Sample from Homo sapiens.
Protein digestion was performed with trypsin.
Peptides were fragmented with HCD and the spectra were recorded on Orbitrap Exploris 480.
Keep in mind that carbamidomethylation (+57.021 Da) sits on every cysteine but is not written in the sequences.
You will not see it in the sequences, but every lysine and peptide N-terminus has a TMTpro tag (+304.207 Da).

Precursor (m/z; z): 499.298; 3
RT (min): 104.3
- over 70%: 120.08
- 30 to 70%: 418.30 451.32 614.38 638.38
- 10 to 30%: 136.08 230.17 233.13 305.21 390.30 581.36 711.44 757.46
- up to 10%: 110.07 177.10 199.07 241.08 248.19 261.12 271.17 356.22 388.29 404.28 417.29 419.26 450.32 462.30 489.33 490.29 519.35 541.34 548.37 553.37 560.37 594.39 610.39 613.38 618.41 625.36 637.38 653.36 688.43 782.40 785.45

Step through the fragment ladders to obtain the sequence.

A precursor at m/z 499.298 with charge 3+ means a neutral mass of 1494.872 Da.

From a start of water plus a proton (19.018), the y ions read from the C-terminal end:
y1 451.32: +432.30 = K(+304.21)
y2 614.38: +163.06 = Y
y3 711.44: +97.06 = P
Last y -> MH+ (whole peptide): 784.44 = a gap (residues unknown)

The b-ion series, read from the N-terminus, with a start of 1.007 (one proton):
b1 418.30: +417.29 = L/I with the terminal +304.21
b2 581.36: +163.06 = Y
b3 638.38: +57.02 = G
b4 785.45: +147.07 = F
(MH+ - H2O) less the final b ion: 692.42 = a gap (residues unknown)

The spectrum is assigned to LYGFPYK, calculated mass 1494.873 Da. These steps cannot tell L from I.

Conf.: 99%
Assigned peaks: 120.08 (F immonium) | 136.08 (Y immonium) | 233.13 (PY-CO internal) | 261.12 (PY internal) | 305.21 (intact tag) | 356.22 (y3++) | 390.30 (a1) | 418.30 (b1) | 451.32 (y1) | 553.37 (a2) | 581.36 (b2) | 610.39 (a3) | 614.38 (y2) | 638.38 (b3) | 711.44 (y3) | 757.46 (a4) | 785.45 (b4)